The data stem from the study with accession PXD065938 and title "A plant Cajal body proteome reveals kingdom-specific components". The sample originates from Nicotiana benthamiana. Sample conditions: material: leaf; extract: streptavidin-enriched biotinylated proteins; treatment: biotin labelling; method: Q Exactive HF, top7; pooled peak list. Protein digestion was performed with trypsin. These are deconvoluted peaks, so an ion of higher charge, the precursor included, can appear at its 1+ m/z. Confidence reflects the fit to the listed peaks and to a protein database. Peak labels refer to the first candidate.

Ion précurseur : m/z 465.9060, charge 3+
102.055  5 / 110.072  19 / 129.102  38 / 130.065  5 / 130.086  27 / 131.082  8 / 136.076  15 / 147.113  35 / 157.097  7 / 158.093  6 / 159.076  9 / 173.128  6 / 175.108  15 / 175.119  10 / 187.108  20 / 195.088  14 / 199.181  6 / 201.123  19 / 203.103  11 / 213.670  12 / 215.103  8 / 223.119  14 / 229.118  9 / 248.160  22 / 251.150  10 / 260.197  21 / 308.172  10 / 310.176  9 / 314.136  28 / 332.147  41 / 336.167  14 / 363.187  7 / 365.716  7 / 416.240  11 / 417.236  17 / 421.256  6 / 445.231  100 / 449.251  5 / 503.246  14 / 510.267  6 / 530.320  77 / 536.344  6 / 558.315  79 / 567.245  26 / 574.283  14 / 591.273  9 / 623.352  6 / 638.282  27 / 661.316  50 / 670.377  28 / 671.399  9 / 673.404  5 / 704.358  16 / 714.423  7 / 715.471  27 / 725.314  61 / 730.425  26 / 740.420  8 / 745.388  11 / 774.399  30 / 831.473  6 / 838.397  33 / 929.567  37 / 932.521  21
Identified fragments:
mz,ion
445.231,b4
558.315,b5
530.320,a5
725.314,y7
661.316,y7-CH4SO
332.147,b3
129.102,y1-H2O
147.113,y1
838.397,y8
774.399,y8-CH4SO
314.136,b3-H2O
638.282,y6
130.086,y1-NH3
567.245,y5
248.160,y2
201.123,int LS
110.072,immonium H
417.236,a4
195.088,b2
223.119,b4++
503.246,y5-CH4SO
574.283,y6-CH4SO
308.172,int GHL
251.150,int HL
671.399,b6
159.076,int SA
740.420,b7-H2O
131.082,int SA-CO
363.187,y3
421.256,int GHLI
173.128,int LS-CO
Match: HGHLILSAGM[Oxidation]DTK
Certainty: 0.99
Modified residues: oxidation on M10
Calculated mass: 1394.6976 Da
Mass error: -1.0 ppm
Share of listed intensity explained: 68%
Cleavages seen: 10 of 12
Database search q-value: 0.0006
Neutral mass: 1394.696 Da